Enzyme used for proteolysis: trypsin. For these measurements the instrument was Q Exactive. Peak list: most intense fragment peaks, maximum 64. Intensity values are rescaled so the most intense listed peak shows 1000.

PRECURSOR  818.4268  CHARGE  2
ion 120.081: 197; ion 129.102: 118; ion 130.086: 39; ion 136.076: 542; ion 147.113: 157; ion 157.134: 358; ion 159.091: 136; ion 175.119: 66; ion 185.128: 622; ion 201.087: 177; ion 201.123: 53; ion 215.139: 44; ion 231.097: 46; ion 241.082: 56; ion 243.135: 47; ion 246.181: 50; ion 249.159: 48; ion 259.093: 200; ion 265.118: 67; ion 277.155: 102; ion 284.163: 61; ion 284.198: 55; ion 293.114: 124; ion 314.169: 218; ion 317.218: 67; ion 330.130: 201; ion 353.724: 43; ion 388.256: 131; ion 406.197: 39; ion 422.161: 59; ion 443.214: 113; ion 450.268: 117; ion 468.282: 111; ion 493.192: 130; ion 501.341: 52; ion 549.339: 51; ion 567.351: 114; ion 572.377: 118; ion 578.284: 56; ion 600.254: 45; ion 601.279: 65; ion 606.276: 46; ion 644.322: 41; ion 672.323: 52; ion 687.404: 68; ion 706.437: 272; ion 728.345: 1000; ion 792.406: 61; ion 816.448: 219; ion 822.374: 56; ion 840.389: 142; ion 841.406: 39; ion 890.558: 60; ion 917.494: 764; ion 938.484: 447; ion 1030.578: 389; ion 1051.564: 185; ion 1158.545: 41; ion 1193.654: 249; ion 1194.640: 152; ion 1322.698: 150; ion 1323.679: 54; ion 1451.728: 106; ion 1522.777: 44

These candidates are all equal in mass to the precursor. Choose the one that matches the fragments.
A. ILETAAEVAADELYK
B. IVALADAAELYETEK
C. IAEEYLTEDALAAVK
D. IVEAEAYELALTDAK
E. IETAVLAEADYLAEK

C, IAEEYLTEDALAAVK.

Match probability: 0.99
Explained peaks:
917.494: y9
185.128: b2
136.076: imm(Y)
1030.578: y10
157.134: a2
816.448: y8
314.169: b3
330.130: AEE internal
259.093: EE internal
201.087: AE internal
147.113: y1
388.256: y4
493.192: AEEY internal
293.114: EY internal
129.102: y1-H2O
572.377: y6
443.214: b4
1451.728: y13
277.155: YL internal
687.404: y7
265.118: EY-CO internal
317.218: y3
241.082: EE-H2O internal
578.284: a5
501.341: y5
246.181: y2
249.159: YL-CO internal
606.276: b5
231.097: TE internal
215.139: LT internal
1522.777: y14
406.197: EYL internal
130.086: y1-NH3
Apparently also in the isolation window: AIVTTVIPIPPEEEK/2 at m/z 818.46, with b3 284.198, y6 728.345, y8 938.484, y9 1051.564